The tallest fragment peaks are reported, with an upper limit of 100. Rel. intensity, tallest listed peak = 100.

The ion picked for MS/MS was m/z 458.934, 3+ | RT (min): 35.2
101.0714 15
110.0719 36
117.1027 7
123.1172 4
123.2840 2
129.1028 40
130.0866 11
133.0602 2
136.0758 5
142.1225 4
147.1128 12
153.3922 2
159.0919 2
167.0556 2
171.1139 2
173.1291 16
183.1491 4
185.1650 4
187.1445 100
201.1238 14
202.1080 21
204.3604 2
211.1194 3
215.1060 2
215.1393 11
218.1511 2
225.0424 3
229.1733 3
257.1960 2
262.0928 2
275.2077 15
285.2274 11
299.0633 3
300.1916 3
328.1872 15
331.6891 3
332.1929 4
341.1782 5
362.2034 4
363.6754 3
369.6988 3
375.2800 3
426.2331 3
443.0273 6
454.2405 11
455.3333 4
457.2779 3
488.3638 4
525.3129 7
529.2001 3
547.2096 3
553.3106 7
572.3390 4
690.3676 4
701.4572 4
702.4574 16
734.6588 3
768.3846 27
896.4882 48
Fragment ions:
147.1128  y1
218.1511  y2
362.2034  y4
572.3390  y6
454.2405  b4
553.3106  b5
690.3676  b6
129.1028  y1-H2O
130.0866  y1-NH3
201.1238  y2-NH3
457.2779  y5-H2O
211.1194  b2-NH3
525.3129  a5
110.0719  imm. H
Candidate: ARPEVHLPLGSAK (confident, 99%)
Molecular formula: C61H103N19O17; Monoisotopic mass: 1373.7779 Da; Intensity explained: 28%; Measured neutral mass: 1373.780 Da; Stretches of unproven order: A1-E4, P8-L9, G10-S11

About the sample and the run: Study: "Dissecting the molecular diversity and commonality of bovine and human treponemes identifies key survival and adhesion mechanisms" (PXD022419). Digestion was done with trypsin. The instrument used was Q Exactive.